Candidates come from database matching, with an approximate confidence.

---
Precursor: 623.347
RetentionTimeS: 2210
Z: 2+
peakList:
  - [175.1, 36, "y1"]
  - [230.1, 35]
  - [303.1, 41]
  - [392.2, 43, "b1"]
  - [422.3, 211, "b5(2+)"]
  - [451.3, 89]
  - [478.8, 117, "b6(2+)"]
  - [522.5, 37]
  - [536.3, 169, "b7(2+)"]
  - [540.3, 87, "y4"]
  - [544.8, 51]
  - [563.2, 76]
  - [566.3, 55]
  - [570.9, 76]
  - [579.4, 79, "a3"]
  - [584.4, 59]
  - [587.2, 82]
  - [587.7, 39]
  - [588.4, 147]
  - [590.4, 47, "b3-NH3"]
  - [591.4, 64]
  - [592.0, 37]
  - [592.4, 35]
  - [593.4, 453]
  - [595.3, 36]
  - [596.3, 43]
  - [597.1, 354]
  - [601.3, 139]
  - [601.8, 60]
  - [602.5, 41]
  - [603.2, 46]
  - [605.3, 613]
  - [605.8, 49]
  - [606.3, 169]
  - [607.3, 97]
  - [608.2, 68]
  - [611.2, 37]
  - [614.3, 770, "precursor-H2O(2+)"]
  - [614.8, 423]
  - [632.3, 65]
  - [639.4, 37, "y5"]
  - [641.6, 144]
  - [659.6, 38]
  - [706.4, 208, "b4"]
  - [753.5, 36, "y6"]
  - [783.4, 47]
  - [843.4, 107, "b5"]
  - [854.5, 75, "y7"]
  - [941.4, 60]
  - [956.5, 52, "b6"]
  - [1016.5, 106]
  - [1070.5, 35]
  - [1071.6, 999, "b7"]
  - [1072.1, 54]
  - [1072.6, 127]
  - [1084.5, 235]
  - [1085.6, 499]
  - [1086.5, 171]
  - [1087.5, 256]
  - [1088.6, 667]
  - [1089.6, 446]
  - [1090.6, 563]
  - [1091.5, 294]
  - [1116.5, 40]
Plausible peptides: {"[TMTpro]-STNVHIDR": 0.99}
Formula: C46[13C]7H89N15[15N]2O17
Intensity explained: 29%
Residues the ladder does not order: none

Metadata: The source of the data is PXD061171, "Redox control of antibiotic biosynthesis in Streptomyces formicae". Taxonomy: Streptomyces formicae. Sample details: material: whole-cell biomass; medium: SFM agar; time: 5 days growth. The peptides result from digestion with trypsin. Mass spectrometer: Orbitrap Eclipse. Fragmentation method: CID. Expect fragment mass errors of up to 0.5 m/z.